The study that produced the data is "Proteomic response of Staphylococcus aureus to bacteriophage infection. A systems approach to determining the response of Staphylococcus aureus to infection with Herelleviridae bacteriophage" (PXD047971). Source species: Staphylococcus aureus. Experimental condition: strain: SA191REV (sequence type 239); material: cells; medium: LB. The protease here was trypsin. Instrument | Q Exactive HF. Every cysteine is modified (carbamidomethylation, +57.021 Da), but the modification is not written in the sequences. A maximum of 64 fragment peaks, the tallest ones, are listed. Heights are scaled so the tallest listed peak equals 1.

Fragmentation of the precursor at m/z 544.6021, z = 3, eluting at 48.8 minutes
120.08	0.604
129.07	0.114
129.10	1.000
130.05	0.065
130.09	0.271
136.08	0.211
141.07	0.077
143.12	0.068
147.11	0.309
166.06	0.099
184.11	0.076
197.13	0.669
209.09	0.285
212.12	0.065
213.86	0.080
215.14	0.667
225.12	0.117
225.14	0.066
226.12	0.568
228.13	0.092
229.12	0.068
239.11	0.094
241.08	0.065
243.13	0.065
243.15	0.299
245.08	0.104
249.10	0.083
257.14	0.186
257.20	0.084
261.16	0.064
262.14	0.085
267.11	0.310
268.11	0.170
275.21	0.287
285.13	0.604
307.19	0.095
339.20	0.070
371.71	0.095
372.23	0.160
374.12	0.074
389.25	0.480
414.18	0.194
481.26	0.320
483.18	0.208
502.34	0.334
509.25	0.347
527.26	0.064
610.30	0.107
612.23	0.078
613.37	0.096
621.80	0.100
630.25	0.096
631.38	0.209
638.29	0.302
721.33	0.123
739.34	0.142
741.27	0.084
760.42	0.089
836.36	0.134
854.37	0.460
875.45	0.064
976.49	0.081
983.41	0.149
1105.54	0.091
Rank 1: ELFHETDEEINKK
Estimated probability: 0.99
Modified residues: none | Theoretical neutral mass: 1630.7839 Da | Mass error: +0.4 ppm | Intensity explained: 70% | Cleavages seen: 11 of 12 | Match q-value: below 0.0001 | Neutral mass: 1630.784 Da
Peak identities: 129.10 (y1-H2O), 215.14 (a2), 120.08 (F immonium), 285.13 (int(FH)), 389.25 (y3), 854.37 (b7-H2O), 509.25 (b4-H2O), 502.34 (y4), 267.11 (int(HE)), 147.11 (y1), 638.29 (b5-H2O), 243.15 (int(NK)), 275.21 (y2), 130.09 (y1-NH3), 631.38 (y5), 483.18 (int(HETD)), 414.18 (int(FHE)), 257.14 (int(FH-CO)), 372.23 (y3-NH3), 983.41 (b8-H2O), 739.34 (b6-H2O), 225.12 (b2-H2O), 245.08 (int(DE)), 621.80 (y10^2), 613.37 (y5-H2O), 307.19 (y5-H2O^2), 371.71 (y6-H2O^2), 239.11 (int(HE-CO)), 228.13 (int(IN)), 1105.54 (y9), 760.42 (y6), 257.20 (y2-H2O), 249.10 (int(HE-H2O)), 976.49 (y8), 374.12 (int(DEE)), 243.13 (b2), 875.45 (y7), 527.26 (b4)